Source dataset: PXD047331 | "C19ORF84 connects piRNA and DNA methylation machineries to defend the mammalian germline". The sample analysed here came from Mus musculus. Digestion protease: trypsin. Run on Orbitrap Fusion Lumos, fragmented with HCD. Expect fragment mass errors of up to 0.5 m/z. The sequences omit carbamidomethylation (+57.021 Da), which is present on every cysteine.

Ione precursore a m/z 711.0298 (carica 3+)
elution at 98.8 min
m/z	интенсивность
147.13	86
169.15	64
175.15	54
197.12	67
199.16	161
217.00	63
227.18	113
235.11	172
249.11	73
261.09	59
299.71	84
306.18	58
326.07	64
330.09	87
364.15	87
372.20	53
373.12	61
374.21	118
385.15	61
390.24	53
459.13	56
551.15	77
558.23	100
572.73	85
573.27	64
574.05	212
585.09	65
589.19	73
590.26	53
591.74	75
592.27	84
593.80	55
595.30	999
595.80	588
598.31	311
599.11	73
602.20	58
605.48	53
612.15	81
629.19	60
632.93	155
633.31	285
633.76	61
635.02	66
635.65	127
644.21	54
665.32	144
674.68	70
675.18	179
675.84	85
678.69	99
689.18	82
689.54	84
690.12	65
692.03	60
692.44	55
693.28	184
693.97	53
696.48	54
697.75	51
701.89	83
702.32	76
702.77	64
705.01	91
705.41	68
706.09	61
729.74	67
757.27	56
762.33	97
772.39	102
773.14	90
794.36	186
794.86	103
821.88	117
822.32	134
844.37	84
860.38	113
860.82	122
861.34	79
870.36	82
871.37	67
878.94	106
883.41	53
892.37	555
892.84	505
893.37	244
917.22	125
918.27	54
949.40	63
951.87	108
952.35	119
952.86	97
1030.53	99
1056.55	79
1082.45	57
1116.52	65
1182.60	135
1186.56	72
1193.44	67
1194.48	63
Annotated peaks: 175.15 y1+ | 373.12 y3+ | 598.31 y5+ | 299.71 y5++ | 1182.60 y11+ | 592.27 y11++ | 665.32 y12++ | 794.36 y14++ | 844.37 y15++ | 892.37 y16++ | 595.30 y16+++ | 633.31 y17+++ | 235.11 b2+ | 949.40 b8+ | 330.09 b3-H2O+ | 705.01 p-H2O+++
Best match: FSLPVEEM[Oxidation]PATSEVPKPTR 0.99
Monoisotopic mass: 2130.0667 Da
Precursor mass error: +0.4 ppm
Explained intensity: 30%
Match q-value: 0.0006
Protein match: Nesprin-2 (Syne2, Q6ZWQ0)
Protein positions: 2363-2381
Taxon: Mus musculus
Neutral mass: 2130.068 Da
Residues whose order the peaks leave open: F1-S2, P9-V14, P15-K16, P17-T18